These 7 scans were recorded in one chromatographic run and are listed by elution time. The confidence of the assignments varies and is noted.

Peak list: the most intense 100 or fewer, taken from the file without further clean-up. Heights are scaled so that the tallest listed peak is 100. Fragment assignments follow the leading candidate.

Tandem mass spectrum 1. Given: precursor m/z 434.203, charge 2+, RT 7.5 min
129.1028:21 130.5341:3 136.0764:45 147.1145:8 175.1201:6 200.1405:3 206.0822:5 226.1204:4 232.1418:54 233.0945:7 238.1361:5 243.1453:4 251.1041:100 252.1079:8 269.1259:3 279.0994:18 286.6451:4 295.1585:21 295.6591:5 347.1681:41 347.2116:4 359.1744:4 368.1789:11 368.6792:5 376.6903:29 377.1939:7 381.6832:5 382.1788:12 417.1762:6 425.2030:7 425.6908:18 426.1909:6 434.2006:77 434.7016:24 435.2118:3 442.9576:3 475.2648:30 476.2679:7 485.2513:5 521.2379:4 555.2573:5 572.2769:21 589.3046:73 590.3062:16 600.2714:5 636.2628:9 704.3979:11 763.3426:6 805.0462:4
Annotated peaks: imm Y (136.08); y1 (175.12); y2 (232.14); y4^2 (238.14); int NK (243.15); a2 (251.10); a2 13C (252.11); b2 (279.10); y5-17^2 (286.65); y5^2 (295.16); y5^2 13C (295.66); y3 (347.17); y6-17^2 (368.18); y6-17^2 13C (368.68); y6^2 (376.69); y6^2 13C (377.19); precursor-18^2 (425.20); precursor-17^2 (425.69); precursor-17^2 13C (426.19); precursor^2 (434.20); precursor^2 13C (434.70); y4 (475.26); y4 13C (476.27); b4 (521.24); y5-17 (572.28); y5 (589.30); y5 13C (590.31); b5 (636.26)
Putative IDs:
- DYNKDGR 0.99
Mods: none; Elemental formula: C35H54N12O14; Matched intensity: 84%

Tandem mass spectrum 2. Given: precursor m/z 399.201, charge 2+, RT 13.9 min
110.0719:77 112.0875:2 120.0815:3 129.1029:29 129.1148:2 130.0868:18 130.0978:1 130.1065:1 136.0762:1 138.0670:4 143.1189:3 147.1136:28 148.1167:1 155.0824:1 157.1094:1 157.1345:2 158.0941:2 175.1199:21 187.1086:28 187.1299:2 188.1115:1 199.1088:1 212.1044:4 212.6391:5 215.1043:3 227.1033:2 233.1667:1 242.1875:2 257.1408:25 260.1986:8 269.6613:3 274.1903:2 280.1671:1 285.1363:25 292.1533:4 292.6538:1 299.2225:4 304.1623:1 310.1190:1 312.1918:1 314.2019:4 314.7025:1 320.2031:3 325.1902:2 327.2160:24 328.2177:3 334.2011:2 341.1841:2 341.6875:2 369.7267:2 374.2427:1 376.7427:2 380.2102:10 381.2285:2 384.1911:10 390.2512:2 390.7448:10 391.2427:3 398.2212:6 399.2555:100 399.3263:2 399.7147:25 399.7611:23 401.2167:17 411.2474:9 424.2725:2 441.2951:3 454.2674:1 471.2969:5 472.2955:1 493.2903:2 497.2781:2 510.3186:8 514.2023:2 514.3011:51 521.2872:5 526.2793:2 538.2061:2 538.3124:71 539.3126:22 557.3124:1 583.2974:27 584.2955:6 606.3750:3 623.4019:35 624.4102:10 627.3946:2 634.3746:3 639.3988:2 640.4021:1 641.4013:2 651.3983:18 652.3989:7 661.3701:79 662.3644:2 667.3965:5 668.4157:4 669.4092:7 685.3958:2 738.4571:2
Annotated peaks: imm H (110.07); imm R-17 (112.09); imm R (129.11); y1-18 (157.11); y1-17 (158.09); y1 (175.12); a2 (187.11); a2 13C (188.11); b2 (215.10); y2 (274.19); y5^2 (292.15); y5^2 13C (292.65); int GDH (310.12); y6^2 (341.69); y3 (411.25); y4 (526.28); y5 (583.30); y5 13C (584.30)
Putative IDs:
- DVGDHVR 0.80

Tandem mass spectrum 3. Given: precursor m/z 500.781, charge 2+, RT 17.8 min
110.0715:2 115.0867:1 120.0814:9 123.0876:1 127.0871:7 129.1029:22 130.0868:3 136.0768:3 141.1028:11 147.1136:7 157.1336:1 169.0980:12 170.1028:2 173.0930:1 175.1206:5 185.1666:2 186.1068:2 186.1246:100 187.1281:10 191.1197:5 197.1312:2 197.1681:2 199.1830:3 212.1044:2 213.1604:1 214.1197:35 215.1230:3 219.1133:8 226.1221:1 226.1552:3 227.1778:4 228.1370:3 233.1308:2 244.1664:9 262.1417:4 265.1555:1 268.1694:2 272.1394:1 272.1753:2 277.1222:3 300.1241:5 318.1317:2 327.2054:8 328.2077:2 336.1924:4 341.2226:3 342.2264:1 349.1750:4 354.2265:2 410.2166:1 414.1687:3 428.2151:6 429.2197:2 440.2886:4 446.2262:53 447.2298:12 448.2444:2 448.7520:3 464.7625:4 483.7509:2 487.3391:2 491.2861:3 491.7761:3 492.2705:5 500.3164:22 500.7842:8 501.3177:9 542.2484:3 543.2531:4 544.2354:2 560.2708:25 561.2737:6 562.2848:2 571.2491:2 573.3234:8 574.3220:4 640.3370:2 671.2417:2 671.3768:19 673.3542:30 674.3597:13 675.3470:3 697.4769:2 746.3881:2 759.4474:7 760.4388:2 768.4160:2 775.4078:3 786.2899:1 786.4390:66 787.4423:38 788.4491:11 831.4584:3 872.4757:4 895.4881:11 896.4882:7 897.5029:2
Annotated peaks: y1-18 (129.10); y1-17 (130.09); y1 (147.11); int VL-28 (185.17); a2 (186.12); a2 13C (187.13); int LL-28 (199.18); int NP (212.10); int VL (213.16); b2 (214.12); b2 13C (215.12); int LL (227.18); int LN (228.14); y2 (262.14); b3 (327.21); b3 13C (328.21); int LLN (341.22); int LLN 13C (342.23); y3 (349.18); y4-18 (428.22); y4-18 13C (429.22); b4 (440.29); y4 (446.23); y4 13C (447.23); y5 (560.27); y5 13C (561.27); y6 (673.35); y6 13C (674.36); y7 (786.44); y7 13C (787.44); y7 13C2 (788.45)
Putative IDs:
- NVLLNPSDK via the M+1 peak 0.99
Mods: none; Elemental formula: C43H74N12O15; Matched intensity: 64%

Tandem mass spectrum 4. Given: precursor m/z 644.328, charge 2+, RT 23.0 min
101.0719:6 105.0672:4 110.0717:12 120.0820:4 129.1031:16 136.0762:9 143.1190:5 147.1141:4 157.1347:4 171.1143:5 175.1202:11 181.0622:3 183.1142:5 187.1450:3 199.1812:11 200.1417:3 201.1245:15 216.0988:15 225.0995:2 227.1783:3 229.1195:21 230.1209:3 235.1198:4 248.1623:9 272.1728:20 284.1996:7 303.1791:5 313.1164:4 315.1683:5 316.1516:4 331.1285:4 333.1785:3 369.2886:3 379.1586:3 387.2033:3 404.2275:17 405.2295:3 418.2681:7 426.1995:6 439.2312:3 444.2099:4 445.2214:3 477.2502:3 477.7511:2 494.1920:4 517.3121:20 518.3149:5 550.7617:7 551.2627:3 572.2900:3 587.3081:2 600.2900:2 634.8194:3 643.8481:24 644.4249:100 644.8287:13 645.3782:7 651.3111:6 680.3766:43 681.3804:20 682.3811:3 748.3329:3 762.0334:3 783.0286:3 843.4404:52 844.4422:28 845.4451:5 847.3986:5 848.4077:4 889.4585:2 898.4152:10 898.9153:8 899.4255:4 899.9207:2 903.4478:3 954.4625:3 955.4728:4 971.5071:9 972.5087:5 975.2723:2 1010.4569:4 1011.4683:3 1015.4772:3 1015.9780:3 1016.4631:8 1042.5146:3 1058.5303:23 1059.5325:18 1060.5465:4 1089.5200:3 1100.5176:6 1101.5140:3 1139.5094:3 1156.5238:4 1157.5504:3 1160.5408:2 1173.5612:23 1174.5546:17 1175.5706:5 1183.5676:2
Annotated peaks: imm Q (101.07); imm Y (136.08); y1 (175.12); a2 (201.12); int SQ (216.10); b2 (229.12); b2 13C (230.12); y2 (303.18); int DSQ-18 (313.12); b3 (316.15); int DSQ (331.13); y3-17 (387.20); y3 (404.23); y3 13C (405.23); b4-18 (426.20); b4 (444.21); y7-18^2 (477.25); y7-18^2 13C (477.75); int DSQY (494.19); y4 (517.31); y4 13C (518.31); precursor-18^2 (634.82); y5 (680.38); y5 13C (681.38); y5 13C2 (682.38); y6 (843.44); y6 13C (844.44); y6 13C2 (845.45); y7 (971.51); y7 13C (972.51); y8 (1058.53); y8 13C (1059.53); y9-17 (1156.52); y9 (1173.56); y9 13C (1174.55)
Putative IDs:
- IDSQYYLTQR via the M+1 peak 0.99
Mods: none; Elemental formula: C57H87N15O19; Matched intensity: 49%

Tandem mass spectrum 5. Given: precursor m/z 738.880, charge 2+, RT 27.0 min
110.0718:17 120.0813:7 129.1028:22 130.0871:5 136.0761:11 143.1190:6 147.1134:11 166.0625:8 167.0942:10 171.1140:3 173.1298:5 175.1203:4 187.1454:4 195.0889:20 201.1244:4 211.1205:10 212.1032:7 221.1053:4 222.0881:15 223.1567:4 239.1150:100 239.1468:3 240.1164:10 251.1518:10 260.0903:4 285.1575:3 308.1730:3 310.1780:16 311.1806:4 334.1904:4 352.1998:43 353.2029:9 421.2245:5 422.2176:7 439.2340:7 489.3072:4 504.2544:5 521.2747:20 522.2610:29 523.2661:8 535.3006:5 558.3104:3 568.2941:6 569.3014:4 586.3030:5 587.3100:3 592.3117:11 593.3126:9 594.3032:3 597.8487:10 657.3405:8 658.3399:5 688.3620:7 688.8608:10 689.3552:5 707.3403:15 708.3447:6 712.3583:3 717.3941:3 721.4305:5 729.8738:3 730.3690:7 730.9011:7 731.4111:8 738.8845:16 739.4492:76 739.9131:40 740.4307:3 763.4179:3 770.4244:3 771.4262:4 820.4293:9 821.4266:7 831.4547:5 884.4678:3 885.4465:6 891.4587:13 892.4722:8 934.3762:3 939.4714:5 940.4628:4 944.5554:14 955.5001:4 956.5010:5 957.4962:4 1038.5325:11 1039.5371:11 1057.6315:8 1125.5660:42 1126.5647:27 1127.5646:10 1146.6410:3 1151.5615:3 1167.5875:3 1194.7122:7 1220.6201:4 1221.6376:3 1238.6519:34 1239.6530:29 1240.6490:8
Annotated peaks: imm H (110.07); imm F (120.08); y1-18 (129.10); y1-17 (130.09); imm Y (136.08); y1 (147.11); int LS-28 (173.13); int LS (201.12); a2 (211.12); int PN (212.10); b2-18 (221.11); int HL-28 (223.16); b2 (239.12); b2 13C (240.12); int HL (251.15); y2 (310.18); y2 13C (311.18); b3-18 (334.19); b3 (352.20); b3 13C (353.20); b4-18 (421.22); b4 (439.23); y4-17 (504.25); y4 (521.27); a5 (558.31); b5-18 (568.29); b5-18 13C (569.30); b5 (586.30); b5 13C (587.31); y5 (592.31); b6 (657.34); b6 13C (658.34); y12^2 (688.36); y12^2 13C (688.86); y6 (707.34); y6 13C (708.34); precursor-18^2 (729.87); precursor-17^2 (730.37); precursor^2 (738.88); b7 (770.42); y7 (820.43); y7 13C (821.43); b8 (885.45); y8 (891.46); b9-17 (939.47); y9 (1038.53); y9 13C (1039.54); y10 (1125.57); y10 13C (1126.56); y10 13C2 (1127.56); b11 (1167.59); y11 (1238.65); y11 13C (1239.65); y11 13C2 (1240.65)
Putative IDs:
- THLSFALN[Deamidated]APNYK 0.90
- THLSFALNAPN[Deamidated]YK 0.05
Positional isomers that this scan does not fully resolve.
Mods: deamidation on N8; Elemental formula: C68H101N17O20; Matched intensity: 63%

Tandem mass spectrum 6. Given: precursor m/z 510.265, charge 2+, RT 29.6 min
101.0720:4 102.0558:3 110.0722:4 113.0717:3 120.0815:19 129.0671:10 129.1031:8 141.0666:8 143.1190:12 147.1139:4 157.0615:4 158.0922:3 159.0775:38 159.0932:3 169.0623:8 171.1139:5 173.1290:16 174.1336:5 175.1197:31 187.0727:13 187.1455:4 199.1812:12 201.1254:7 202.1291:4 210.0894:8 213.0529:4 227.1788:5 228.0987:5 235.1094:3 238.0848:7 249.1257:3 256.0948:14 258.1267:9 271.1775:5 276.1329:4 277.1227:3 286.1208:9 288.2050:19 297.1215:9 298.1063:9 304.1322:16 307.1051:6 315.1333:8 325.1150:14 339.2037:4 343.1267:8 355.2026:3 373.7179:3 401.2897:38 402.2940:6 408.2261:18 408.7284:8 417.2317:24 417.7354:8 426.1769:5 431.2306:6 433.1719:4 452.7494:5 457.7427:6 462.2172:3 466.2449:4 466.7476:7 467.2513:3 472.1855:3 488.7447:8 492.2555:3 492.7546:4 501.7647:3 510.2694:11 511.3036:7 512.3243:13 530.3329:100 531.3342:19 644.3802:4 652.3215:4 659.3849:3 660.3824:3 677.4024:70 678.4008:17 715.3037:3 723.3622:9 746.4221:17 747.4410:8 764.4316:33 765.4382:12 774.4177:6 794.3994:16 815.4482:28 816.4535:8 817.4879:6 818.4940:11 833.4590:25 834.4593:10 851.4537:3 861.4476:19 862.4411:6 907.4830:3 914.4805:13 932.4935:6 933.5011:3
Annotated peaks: imm E (102.06); int AS[Dehydrated]-28 (113.07); imm F (120.08); int S[Dehydrated]S-28 (129.07); int AS[Dehydrated] (141.07); int S[Dehydrated]S (157.06); y1-17 (158.09); a2 (159.08); b2-18 (169.06); y1 (175.12); b2 (187.07); int LI-28 (199.18); int LI (227.18); a3 (228.10); int SF (235.11); b3-18 (238.08); b3 (256.09); y2-17 (271.18); int S[Dehydrated]SF-18 (286.12); y2 (288.21); int S[Dehydrated]SF (304.13); a4 (315.13); b4-18 (325.12); y5^2 (339.20); b4 (343.13); y6-18^2 (373.72); y3 (401.29); y3 13C (402.29); y7-18^2 (408.23); y7-18^2 13C (408.73); y7^2 (417.23); y7^2 13C (417.74); int S[Dehydrated]SFE (433.17); y8^2 (452.75); b5-18 (472.19); y4-18 (512.32); y4 (530.33); y4 13C (531.33); y5-18 (659.38); y5 (677.40); y5 13C (678.40); y6-18 (746.42); y6 (764.43); y6 13C (765.44); y7-18 (815.45); y7-18 13C (816.45); y7 (833.46); y7 13C (834.46)
Putative IDs:
- DAS[Dehydrated]SFELIR 0.65
- DASS[Dehydrated]FELIR 0.25
Positional isomers that this scan does not fully resolve.

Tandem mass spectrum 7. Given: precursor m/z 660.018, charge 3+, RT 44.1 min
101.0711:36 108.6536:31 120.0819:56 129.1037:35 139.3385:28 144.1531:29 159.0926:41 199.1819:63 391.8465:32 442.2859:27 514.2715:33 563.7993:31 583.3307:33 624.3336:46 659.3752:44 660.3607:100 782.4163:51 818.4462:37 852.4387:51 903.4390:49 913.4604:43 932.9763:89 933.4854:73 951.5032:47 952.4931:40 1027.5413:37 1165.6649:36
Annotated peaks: no assignments
Putative IDs: no confident match

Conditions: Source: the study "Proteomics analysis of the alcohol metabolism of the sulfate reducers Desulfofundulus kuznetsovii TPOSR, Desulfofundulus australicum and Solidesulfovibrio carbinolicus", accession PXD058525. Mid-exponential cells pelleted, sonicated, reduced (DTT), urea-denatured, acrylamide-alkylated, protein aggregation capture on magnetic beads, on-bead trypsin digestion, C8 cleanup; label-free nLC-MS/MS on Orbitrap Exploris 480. The sample: material: cells; genotype: wild type; treatment: electron donor: methanol; dose: 20 mM; medium: sulfate basal medium with cobalt and vitamin B12; time: mid-exponential phase. Peptides were generated by digestion with trypsin. Acquisition: HCD on Orbitrap Exploris 480.